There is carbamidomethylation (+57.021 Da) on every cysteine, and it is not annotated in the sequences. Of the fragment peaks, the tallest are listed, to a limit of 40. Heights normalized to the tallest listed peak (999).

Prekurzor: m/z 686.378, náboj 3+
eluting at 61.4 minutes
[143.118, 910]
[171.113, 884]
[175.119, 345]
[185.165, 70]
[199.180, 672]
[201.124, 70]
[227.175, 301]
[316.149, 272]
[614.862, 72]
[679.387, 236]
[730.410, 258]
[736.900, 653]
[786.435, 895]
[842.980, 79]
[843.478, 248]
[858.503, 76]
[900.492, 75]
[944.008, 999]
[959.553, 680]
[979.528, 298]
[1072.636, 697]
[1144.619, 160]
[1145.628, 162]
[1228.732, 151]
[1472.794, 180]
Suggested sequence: VASDLVDEGVITKEEALLR
Certainty: high
Mods: none; Formula: C89H153N23O32; Monoisotopic mass: 2056.1052 Da; Intensity explained: 92%; Bonds covered: 13 of 18
Fragment annotation: 175.119 -> y1 | 730.410 -> y6 | 858.503 -> y7 | 959.553 -> y8 | 1072.636 -> y9 | 1228.732 -> y11 | 614.862 -> y11++ | 679.387 -> y12++ | 1472.794 -> y13 | 736.900 -> y13++ | 786.435 -> y14++ | 842.980 -> y15++ | 900.492 -> y16++ | 944.008 -> y17++ | 979.528 -> y18++ | 171.113 -> b2 | 143.118 -> a2 | 199.180 -> internal LL-CO | 227.175 -> internal LL | 316.149 -> internal SDL

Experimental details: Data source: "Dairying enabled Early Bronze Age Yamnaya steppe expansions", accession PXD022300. Sample details: organism: Homo sapiens; material: dental calculus (ancient). The digesting enzyme was trypsin. MS/MS acquired on Q Exactive HF.